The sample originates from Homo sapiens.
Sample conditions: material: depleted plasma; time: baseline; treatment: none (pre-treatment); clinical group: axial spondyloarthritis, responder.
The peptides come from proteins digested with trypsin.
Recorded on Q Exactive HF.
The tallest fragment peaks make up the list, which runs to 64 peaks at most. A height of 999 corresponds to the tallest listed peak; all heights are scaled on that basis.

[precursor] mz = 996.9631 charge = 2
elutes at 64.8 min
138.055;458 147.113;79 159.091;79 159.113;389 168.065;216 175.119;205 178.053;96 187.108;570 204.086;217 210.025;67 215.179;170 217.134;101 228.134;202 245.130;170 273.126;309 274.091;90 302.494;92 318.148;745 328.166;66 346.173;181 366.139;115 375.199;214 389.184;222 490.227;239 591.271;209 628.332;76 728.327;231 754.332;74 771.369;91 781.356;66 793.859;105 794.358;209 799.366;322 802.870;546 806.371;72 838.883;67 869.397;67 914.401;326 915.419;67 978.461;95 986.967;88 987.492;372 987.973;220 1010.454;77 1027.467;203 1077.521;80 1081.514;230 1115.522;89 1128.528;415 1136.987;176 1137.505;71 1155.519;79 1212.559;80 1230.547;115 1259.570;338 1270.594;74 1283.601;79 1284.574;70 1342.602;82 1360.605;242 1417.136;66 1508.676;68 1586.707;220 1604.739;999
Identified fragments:
147.11: y1
375.20: y4
490.23: y5
591.27: y6
728.33: y7
799.37: y8
914.40: y9
1027.47: y10
1128.53: y11
1259.57: y12
1360.61: y13
754.33: y14 2+
1604.74: y15
802.87: y15 2+
187.11: b2
318.15: b3
389.18: b4
781.36: y8-H2O
1010.45: y10-NH3
1342.60: y13-H2O
1586.71: y15-H2O
793.86: y15-H2O 2+
794.36: y15-NH3 2+
159.11: a2
217.13: int(PF-CO)
245.13: int(PF)
328.17: int(PFT-H2O)
346.17: int(PFT)
Rank 1: SVMAPFTMTIDAHTN[Deamidated]GNGK
Confidence in the match: 0.98
PTMs: deamidation on N15
Chemical formula: C84H133N23O29S2
Calculated monoisotopic mass: 1991.9081 Da
Error: +1.8 ppm
Backbone bonds with an ion: 15 of 18
From protein: Apolipoprotein B-100 (APOB, P04114)
Residues: 1898-1916
Measured neutral mass: 1991.912 Da
Stretches of unproven order: S1-V2, G16-G18